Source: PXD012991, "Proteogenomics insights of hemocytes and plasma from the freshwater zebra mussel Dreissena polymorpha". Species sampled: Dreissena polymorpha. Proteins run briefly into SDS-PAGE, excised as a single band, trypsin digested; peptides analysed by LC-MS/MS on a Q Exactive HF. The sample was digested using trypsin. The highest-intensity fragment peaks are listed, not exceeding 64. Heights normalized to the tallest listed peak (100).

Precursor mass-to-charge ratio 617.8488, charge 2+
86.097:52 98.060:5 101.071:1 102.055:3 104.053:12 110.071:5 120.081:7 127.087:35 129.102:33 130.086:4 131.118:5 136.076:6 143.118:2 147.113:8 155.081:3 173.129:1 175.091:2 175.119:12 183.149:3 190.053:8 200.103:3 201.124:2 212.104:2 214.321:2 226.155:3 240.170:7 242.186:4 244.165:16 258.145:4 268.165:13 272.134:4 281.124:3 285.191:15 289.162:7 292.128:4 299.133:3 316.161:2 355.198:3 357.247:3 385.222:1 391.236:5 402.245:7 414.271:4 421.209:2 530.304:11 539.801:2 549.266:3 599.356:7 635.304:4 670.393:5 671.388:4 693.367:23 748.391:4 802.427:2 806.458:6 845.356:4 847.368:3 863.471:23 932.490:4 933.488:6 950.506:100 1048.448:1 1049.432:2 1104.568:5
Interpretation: LK[Carbamyl]SGLYQINR [0.70]; [Carbamyl]-LKSGLYQINR [0.15]; something else [0.15]
The site of the modification is ambiguous.
Precursor neutral mass: 1233.683 Da
Peak labels for the leading candidate: 86.097 [imm. L/I] | 101.071 [imm. Q] | 136.076 [imm. Y] | 175.119 [y1] | 258.145 [internal SGL] | 268.165 [b2-NH3] | 272.134 [y2-NH3] | 285.191 [b2] | 289.162 [y2] | 292.128 [internal YQ] | 316.161 [internal K[Carbamyl]SG] | 355.198 [b3-NH3] | 385.222 [y3-NH3] | 402.245 [y3] | 421.209 [internal SGLY] | 530.304 [y4] | 693.367 [y5] | 806.458 [y6] | 863.471 [y7] | 932.490 [y8-H2O] | 950.506 [y8]